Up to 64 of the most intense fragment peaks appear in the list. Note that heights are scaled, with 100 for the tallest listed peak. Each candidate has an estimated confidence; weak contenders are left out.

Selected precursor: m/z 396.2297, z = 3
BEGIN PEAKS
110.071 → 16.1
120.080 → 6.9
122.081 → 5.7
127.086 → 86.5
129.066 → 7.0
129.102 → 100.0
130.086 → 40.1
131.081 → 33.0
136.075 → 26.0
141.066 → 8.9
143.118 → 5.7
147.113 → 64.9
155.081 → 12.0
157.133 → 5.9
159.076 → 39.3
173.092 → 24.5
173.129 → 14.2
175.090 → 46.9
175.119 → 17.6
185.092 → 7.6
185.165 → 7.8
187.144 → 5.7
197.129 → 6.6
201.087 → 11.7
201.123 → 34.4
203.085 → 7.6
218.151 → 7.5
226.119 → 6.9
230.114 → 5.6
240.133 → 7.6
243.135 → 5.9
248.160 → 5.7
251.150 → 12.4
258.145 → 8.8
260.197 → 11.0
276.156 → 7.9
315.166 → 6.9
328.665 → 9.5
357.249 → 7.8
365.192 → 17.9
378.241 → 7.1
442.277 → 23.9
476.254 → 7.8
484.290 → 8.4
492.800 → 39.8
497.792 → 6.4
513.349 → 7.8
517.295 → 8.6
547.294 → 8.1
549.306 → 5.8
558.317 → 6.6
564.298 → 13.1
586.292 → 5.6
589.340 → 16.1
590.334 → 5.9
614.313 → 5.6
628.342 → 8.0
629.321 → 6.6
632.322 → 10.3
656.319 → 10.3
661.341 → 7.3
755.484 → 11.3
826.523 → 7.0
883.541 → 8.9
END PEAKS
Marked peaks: 129.102: y1-H2O, 130.086: y1-NH3, 147.113: y1, 175.090: a2, 203.085: b2, 230.114: internal TGA, 260.197: y2, 328.665: b7-H2O 2+, 357.249: y3, 378.241: y6 2+, 442.277: y8 2+, 484.290: y9-NH3 2+, 492.800: y9 2+, 513.349: y4, 549.306: y10-H2O 2+, 558.317: y10 2+, 656.319: b7-H2O, 755.484: y6, 826.523: y7, 883.541: y8
Leading candidate: AMTGANKRPLK
Confidence in the match: near certain
PTMs: none
Formula: C50H91N17O14S
Cleavages seen: 9 of 10
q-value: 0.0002
Measured neutral mass: 1185.667 Da
Residues the ladder does not order: N6-K7

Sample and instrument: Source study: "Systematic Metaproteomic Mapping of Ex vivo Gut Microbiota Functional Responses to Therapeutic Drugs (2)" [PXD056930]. Experimental condition: organism: human gut metagenome; material: feces (ex vivo cultured gut microbiota). The protein sample was treated with trypsin for digestion. Instrument: Orbitrap Exploris 480, HCD.